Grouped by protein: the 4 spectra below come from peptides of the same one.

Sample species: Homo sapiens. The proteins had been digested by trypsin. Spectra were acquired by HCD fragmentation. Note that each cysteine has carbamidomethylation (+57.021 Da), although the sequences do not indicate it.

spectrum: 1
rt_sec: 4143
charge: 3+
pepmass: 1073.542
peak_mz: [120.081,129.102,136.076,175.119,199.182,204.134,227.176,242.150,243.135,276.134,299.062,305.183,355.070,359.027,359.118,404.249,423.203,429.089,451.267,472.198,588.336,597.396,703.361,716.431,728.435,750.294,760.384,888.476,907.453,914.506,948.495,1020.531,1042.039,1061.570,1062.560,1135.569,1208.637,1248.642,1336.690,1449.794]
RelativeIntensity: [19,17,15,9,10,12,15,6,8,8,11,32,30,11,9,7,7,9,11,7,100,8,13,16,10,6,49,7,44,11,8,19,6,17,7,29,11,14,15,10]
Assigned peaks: y(2) +GK 204.134 | y(3) +T 305.183 | y(4) +V 404.249 | y(6) +PS 588.336 | y(7) +D 703.361 | y(8) +G 760.384 | y(9) +F 907.453 | y(10) +L 1020.531 | y(11) +D 1135.569 | y(12) +L 1248.642 | b(5) 597.396 | b(6) +M 728.435 | b(8) +GE 914.506 | b(9) +F 1061.570 | b(10) +F 1208.637 | b(11) +Q 1336.690 | b(12) +I 1449.794 | y(1)-H2O 129.102 | internal IL-CO 199.182 | internal IL 227.176 | internal QI 242.150 | internal LE 243.135 | internal FQ 276.134 | internal QDD 359.118 | internal FFQ 423.203 | immonium F 120.081 | immonium Y 136.076
Best hit: KILLEMGEFFQIQDDYLDLFGDPSVTGK
Confidence: confident
Next best: none

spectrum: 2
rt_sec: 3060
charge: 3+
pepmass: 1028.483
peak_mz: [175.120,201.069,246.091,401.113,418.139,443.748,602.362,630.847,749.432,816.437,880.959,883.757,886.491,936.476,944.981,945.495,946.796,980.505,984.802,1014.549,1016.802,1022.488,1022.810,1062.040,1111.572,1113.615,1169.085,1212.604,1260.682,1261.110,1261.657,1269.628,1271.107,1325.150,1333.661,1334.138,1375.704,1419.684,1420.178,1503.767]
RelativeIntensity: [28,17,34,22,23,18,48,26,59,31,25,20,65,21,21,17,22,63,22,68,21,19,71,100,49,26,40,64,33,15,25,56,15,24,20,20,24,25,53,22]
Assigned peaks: y(1) +R 175.120 | y(5) 602.362 | y(6) +F 749.432 | y(7) +H 886.491 | y(7)^2+ 443.748 | y(8) +Q 1014.549 | y(9) +V 1113.615 | y(10) +F 1260.682 | y(10)^2+ 630.847 | y(11) +D 1375.704 | y(12) +Q 1503.767 | y(13)^2+ +K 816.437 | y(14)^2+ +E 880.959 | y(15)^2+ +Q 944.981 | y(16)^2+ +A 980.505 | y(17)^2+ +Y 1062.040 | y(18)^2+ +V 1111.572 | y(19)^2+ +D 1169.085 | y(20)^2+ +S 1212.604 | y(21)^2+ +N 1269.628 | y(22)^2+ +Q 1333.661 | y(24)^2+ +GD 1419.684 | y(25)^3+ +N 984.802 | b(2) +MN 246.091 | b(4) +GD 418.139 | y(15)-NH3^2+ 936.476 | y(21)-NH3^2+ 1261.110 | y(22)-NH3^2+ 1325.150 | b(4)-NH3 401.113 | prec-H2O^3+ 1022.488 | prec-NH3^3+ 1022.810 | y(24)^2+ isotope 1420.178
Best hit: MNGDQNSDVYAQEKQDFVQHFSQIVR
Confidence: confident
Next best: none

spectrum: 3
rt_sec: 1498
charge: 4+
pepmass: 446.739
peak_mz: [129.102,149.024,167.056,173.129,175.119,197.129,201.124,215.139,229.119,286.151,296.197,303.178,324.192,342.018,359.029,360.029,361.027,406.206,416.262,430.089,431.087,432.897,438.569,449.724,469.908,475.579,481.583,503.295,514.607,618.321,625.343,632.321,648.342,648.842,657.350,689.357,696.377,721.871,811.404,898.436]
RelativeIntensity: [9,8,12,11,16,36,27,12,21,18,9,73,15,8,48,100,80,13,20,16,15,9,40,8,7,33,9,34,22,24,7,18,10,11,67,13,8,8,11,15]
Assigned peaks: y(1) +R 175.119 | y(2) +Q 303.178 | y(3) +L 416.262 | y(4) +S 503.295 | y(5) +D 618.321 | y(6) +A 689.357 | y(11)^2+ 657.350 | y(11)^3+ 438.569 | y(12)^2+ +E 721.871 | y(12)^3+ 481.583 | y(13)^3+ +V 514.607 | y(2)-NH3 286.151 | y(11)-H2O^2+ 648.342 | y(11)-NH3^2+ 648.842 | b(3)-H2O 324.192 | b(11)-H2O^2+ 632.321 | a(2) 215.139 | internal SL-CO 173.129 | internal SL 201.124 | internal VE 229.119 | internal PRKQD 625.343 | internal PRKQDA 696.377
Best hit: ELVEPRKQDADSLQR
Confidence: confident
Next best: none

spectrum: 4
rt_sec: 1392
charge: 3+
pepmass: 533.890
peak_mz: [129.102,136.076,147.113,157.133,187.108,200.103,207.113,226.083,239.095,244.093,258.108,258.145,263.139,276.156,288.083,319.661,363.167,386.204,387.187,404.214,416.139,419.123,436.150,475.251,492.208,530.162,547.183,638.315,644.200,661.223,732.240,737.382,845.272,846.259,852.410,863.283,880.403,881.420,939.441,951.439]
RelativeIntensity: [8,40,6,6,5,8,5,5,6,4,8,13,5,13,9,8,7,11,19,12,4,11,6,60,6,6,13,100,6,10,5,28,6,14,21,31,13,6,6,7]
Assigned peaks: y(1) +K 147.113 | y(2) +E 276.156 | y(3) +Q 404.214 | y(4) +A 475.251 | y(5) +Y 638.315 | y(5)^2+ 319.661 | y(6) +V 737.382 | y(7) +D 852.410 | y(8) +S 939.441 | b(4) 419.123 | b(5) +Q 547.183 | b(6) +N 661.223 | b(8) +SD 863.283 | y(1)-H2O 129.102 | y(2)-H2O 258.145 | y(3)-H2O 386.204 | y(3)-NH3 387.187 | b(6)-NH3 644.200 | b(8)-H2O 845.272 | b(8)-NH3 846.259 | internal AQ 200.103 | internal DQ 244.093 | internal QE 258.108 | internal VY 263.139 | internal N[Deamidated]GD 288.083 | internal YAQ 363.167 | internal N[Deamidated]GDQ 416.139 | internal YAQE 492.208 | immonium Y 136.076
Best hit: MN[Deamidated]GDQNSDVYAQEK
Confidence: probable
Next best: none

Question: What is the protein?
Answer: Farnesyl pyrophosphate synthase (FDPS, P14324).

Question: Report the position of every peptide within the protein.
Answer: MNGDQNSDVYAQEK (67-80), MNGDQNSDVYAQEKQDFVQHFSQIVR (67-92), ELVEPRKQDADSLQR (136-150), KILLEMGEFFQIQDDYLDLFGDPSVTGK (296-323).

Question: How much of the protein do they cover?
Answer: Coverage = 69/419 residues = 16%.